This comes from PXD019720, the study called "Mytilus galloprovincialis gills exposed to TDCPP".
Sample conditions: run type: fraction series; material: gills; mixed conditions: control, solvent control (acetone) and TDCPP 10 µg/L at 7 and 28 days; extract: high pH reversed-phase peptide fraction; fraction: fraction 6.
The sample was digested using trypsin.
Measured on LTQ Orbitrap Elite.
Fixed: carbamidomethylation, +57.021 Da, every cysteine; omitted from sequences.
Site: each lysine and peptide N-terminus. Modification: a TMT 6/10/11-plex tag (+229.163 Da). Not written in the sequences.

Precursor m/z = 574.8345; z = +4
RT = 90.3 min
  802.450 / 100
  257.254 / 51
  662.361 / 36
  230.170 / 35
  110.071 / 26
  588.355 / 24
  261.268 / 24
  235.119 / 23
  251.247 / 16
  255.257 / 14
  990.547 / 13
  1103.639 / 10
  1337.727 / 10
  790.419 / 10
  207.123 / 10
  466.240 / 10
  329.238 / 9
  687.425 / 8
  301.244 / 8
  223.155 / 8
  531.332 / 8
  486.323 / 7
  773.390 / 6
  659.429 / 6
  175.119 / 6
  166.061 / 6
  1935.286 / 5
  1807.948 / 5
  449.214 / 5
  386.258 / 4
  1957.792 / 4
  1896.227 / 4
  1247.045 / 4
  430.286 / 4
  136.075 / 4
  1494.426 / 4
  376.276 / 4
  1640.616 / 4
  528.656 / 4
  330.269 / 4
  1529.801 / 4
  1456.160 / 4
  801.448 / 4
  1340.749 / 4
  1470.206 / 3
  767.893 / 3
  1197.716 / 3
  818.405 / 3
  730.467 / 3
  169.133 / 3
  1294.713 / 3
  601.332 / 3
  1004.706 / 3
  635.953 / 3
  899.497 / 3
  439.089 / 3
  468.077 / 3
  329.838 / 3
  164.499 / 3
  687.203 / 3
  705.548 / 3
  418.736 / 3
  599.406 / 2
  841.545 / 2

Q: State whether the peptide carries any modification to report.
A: None to report.

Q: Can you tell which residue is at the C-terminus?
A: R = arginine.

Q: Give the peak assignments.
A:
175.12 → y1 +R
466.24 → y4 +YGA
662.36 → y6 +PV
790.42 → y7 +Q
329.24 → b1 +V
430.29 → b2 +T
531.33 → b3 +T
588.36 → b4 +G
687.43 → b5 +V
802.45 → b6 +D
899.50 → b7 +P
449.21 → y4-NH3
773.39 → y7-NH3
301.24 → a1
659.43 → a5
207.12 → int PH-CO
235.12 → int PH
486.32 → int KQ
599.41 → int IKQ
110.07 → imm(H)
136.08 → imm(Y)
230.17 → whole tag

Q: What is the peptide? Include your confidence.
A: VTTGVDPHIKQPVYGAR
Chance of being right: 99%
Other possibilities: n/a

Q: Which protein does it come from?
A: EF-hand domain-containing protein (MGAL_10B039699, A0A8B6G7A8), residues 323 to 339.

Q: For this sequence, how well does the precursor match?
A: The error is -0.7 ppm relative to the theoretical m/z of 574.8349.

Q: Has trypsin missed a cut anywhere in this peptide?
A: n = 1; after K10.